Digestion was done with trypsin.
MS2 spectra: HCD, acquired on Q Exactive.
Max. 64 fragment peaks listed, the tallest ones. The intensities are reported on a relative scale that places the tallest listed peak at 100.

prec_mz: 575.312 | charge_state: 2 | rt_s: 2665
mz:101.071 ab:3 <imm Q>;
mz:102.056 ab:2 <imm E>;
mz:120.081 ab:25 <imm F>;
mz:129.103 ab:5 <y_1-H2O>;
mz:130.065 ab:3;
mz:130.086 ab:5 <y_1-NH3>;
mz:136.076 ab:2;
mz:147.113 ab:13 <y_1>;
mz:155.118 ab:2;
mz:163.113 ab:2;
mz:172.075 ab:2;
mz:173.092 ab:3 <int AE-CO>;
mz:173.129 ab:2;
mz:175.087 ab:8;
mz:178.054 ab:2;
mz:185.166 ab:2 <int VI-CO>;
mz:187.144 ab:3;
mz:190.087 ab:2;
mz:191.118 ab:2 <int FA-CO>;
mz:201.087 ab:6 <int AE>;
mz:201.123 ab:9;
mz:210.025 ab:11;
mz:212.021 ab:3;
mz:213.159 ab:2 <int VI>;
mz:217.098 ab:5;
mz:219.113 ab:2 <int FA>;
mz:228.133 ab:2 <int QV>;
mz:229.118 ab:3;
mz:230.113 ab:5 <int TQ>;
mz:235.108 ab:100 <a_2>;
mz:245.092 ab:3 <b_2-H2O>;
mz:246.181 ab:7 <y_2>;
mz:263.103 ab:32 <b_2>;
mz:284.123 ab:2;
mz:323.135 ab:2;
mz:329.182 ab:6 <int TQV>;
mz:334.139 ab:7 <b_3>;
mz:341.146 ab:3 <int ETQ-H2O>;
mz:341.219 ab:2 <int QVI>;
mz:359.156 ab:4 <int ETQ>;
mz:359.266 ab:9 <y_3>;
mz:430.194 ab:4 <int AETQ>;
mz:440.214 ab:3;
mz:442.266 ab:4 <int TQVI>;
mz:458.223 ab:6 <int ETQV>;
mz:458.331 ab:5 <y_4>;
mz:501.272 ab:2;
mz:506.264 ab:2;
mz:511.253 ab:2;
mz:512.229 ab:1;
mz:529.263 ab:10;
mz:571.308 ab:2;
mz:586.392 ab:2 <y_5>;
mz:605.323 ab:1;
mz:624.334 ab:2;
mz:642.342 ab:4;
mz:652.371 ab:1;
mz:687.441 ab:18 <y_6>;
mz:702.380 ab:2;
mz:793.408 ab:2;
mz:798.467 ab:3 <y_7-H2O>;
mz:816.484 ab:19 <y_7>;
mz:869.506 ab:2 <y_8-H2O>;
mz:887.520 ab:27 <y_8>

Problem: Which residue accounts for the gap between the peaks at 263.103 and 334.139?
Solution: A residue mass of 71.037, that of alanine (A), matches the observed gap of 71.036.

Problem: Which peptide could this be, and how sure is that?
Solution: DFAETQVIVK [high, 99%]

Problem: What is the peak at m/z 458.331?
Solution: mz=458.331; ion=y_4; description=the last 4 residues (VIVK), charge 1+